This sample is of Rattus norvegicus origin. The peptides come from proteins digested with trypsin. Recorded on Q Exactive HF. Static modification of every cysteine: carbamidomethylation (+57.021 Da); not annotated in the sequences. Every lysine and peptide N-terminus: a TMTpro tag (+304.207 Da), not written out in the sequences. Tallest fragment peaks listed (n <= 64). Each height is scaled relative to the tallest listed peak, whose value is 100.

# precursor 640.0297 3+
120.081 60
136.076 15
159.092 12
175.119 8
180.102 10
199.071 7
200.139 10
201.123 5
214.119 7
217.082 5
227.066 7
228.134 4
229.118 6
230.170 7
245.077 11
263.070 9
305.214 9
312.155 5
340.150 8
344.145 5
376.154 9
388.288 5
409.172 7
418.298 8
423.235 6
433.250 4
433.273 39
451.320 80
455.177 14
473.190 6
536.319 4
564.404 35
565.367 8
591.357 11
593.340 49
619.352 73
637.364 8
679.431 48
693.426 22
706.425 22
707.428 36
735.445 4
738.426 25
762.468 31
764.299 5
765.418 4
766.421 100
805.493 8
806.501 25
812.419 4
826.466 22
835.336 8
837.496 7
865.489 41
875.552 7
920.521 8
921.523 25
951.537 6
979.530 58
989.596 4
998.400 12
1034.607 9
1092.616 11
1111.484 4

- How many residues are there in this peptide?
  It has 10 residues.

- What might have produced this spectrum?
    QWFVNIM(+15.99)DIK [99%]

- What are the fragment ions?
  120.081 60 immonium F
136.076 15 ?
159.092 12 immonium W
175.119 8 ?
180.102 10 ?
199.071 7 ?
200.139 10 NI-CO internal
201.123 5 DI-CO internal
214.119 7 VN internal
217.082 5 ?
227.066 7 ?
228.134 4 NI internal
229.118 6 DI internal
230.170 7 ?
245.077 11 ?
263.070 9 M(+15.99)D internal
305.214 9 intact tag
312.155 5 ?
340.150 8 ?
344.145 5 ?
376.154 9 IM(+15.99)D internal
388.288 5 ?
409.172 7 ?
418.298 8 ?
423.235 6 ?
433.250 4 ?
433.273 39 b(1)+
451.320 80 y(1)+
455.177 14 ?
473.190 6 ?
536.319 4 ?
564.404 35 y(2)+
565.367 8 ?
591.357 11 a(2)+
593.340 49 ?
619.352 73 b(2)+
637.364 8 ?
679.431 48 y(3)+
693.426 22 ?
706.425 22 ?
707.428 36 ?
735.445 4 ?
738.426 25 a(3)+
762.468 31 y(4)-CH4SO+
764.299 5 ?
765.418 4 ?
766.421 100 b(3)+
805.493 8 ?
806.501 25 ?
812.419 4 ?
826.466 22 y(4)+
835.336 8 ?
837.496 7 a(4)+
865.489 41 b(4)+
875.552 7 y(5)-CH4SO+
920.521 8 ?
921.523 25 ?
951.537 6 a(5)+
979.530 58 b(5)+
989.596 4 y(6)-CH4SO+
998.400 12 ?
1034.607 9 ?
1092.616 11 b(6)+
1111.484 4 ?

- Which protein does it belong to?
  Isoleucine--tRNA ligase, mitochondrial (Iars2, A0A0G2K261), residues 480 to 489.

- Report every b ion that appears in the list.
  b1, b2, b3, b4, b5 and b6.

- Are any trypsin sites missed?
  Count: 0.